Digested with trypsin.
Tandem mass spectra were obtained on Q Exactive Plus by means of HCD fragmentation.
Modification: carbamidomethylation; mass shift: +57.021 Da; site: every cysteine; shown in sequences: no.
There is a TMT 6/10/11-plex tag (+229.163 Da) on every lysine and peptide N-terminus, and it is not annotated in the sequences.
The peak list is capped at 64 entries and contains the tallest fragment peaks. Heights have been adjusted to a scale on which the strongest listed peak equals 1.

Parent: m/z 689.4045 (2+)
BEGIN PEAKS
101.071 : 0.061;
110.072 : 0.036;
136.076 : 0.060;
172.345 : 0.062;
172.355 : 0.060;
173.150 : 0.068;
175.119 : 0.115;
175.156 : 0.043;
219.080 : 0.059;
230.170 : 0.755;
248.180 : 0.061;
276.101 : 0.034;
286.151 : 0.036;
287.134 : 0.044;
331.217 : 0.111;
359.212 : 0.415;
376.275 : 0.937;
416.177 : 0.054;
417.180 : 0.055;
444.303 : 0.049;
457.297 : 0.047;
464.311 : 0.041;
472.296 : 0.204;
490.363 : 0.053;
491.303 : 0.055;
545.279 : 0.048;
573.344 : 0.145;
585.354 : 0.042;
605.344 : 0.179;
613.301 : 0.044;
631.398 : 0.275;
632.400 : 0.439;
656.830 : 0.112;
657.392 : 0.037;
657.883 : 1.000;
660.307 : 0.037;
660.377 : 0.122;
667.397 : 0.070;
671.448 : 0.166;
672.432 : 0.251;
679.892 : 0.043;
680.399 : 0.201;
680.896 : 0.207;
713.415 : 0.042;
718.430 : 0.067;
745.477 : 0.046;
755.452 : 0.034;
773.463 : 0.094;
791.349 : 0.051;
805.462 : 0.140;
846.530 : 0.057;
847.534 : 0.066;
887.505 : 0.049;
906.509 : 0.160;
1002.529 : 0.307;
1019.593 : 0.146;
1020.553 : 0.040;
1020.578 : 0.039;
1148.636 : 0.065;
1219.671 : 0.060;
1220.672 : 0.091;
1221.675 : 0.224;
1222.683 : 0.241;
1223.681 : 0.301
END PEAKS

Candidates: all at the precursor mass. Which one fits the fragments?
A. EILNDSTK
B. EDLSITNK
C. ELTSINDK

Candidate C, ELTSINDK. Per candidate, the matched b and y ions number 6 for A, 4 for B and 14 for C.

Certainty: confident
Ions assigned: 376.275 [y1] | 230.170 [intact tag] | 359.212 [b1] | 1002.529 [b7] | 680.896 [precursor-NH3(2+)] | 472.296 [b2] | 680.399 [precursor-H2O(2+)] | 605.344 [y3] | 906.509 [y6] | 1019.593 [y7] | 573.344 [b3] | 805.462 [y5] | 660.377 [b4] | 331.217 [a1] | 773.463 [b5] | 718.430 [y4] | 491.303 [y2] | 887.505 [b6] | 444.303 [a2] | 755.452 [b5-H2O]